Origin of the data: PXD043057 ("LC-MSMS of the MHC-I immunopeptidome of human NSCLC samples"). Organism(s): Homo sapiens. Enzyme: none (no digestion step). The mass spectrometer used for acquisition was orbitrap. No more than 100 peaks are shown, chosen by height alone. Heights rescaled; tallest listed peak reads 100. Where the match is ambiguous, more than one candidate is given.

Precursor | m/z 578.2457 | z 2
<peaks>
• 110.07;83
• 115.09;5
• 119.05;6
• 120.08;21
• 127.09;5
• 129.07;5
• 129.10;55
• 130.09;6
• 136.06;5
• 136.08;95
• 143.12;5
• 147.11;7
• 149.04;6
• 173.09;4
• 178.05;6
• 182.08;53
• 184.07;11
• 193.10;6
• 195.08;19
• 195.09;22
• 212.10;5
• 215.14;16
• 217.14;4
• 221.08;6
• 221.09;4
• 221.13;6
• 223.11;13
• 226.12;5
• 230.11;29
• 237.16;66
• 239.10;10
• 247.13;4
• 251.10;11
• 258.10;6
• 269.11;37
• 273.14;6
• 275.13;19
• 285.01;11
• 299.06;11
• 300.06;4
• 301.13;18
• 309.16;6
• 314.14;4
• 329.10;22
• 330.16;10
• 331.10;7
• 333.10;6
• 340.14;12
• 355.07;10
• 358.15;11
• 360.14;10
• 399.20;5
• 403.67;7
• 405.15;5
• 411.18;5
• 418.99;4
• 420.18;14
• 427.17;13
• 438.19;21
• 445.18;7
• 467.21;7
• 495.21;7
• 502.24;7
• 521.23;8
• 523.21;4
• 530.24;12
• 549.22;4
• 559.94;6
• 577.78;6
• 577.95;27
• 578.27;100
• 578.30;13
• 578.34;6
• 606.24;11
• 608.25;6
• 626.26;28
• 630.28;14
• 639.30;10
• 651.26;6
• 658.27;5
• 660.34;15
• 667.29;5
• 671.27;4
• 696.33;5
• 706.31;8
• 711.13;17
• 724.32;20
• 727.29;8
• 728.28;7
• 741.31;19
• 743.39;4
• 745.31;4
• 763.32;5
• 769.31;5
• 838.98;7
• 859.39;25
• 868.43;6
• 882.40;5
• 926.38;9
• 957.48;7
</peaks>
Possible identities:
* TQYHHGYSY [0.99]
Modified residues: none
Monoisotopic mass: 1154.4781 Da
Share of listed intensity explained: 35%
Bonds covered: 7 of 8
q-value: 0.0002
Species: Homo sapiens
Precursor neutral mass: 1154.477 Da
Order taken from the database: T1-Q2
Ions assigned:
- immonium H, 110.07
- immonium Y, 136.08
- y(1), 182.08
- b(2)-H2O, 212.10
- b(2), 230.11
- y(2)-H2O, 251.10
- y(2), 269.11
- int. HGY, 358.15
- int. YHH, 438.19
- int. HGYS, 445.18
- int. YHHG, 495.21
- a(4), 502.24
- b(4), 530.24
- y(5)-H2O, 608.25
- y(5), 626.26
- a(5), 639.30
- b(5), 667.29
- a(6), 696.33
- b(6)-H2O, 706.31
- b(6), 724.32
- y(6)-H2O, 745.31
- y(6), 763.32
- y(7), 926.38